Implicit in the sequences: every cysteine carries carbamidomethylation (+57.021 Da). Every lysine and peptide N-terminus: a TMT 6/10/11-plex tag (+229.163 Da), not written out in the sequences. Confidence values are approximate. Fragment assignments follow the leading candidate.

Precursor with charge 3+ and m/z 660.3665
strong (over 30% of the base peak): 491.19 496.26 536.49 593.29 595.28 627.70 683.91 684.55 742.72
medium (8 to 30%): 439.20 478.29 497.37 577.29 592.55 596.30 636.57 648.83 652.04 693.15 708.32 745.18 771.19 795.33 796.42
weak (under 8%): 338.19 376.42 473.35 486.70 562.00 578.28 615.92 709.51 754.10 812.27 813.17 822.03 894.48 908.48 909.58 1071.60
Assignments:
338.19: y(2)+ +YR
439.20: y(3)+ +T
496.26: y(4)+ +G
595.28: y(5)+ +V
708.32: y(6)+ +I
795.33: y(7)+ +S
908.48: y(8)+ +L
486.70: b(7)++
1071.60: b(8)+ +V
536.49: b(8)++
593.29: b(9)++ +L
636.57: b(10)++ +S
693.15: b(11)++ +I
742.72: b(12)++ +V
771.19: b(13)++ +G
478.29: y(4)-H2O+
577.29: y(5)-H2O+
683.91: b(11)-H2O++
497.37: y(4)+ iso1
596.30: y(5)+ iso1
796.42: y(7)+ iso1
Plausible peptides:
* SLEGPVCVLSIVGTYR, 99%
Calculated monoisotopic mass: 1978.0760 Da
Intensity explained: 69%
Bonds covered: 8 of 15
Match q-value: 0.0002
Source protein: Guanylate-binding protein 2 (PAPYR_4649, A0ABQ8ULM7)
Location: 39-54
Organism: Paratrimastix pyriformis

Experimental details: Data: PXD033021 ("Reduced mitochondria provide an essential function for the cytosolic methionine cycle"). The analysed material came from Paratrimastix pyriformis. Experimental condition: material: cells; tmt channels: differential centrifugation subcellular fractions (LOPIT). For digestion, trypsin was used. Precursors were fragmented using CID; instrument: Orbitrap Fusion. Expect fragment mass errors of up to 0.5 m/z.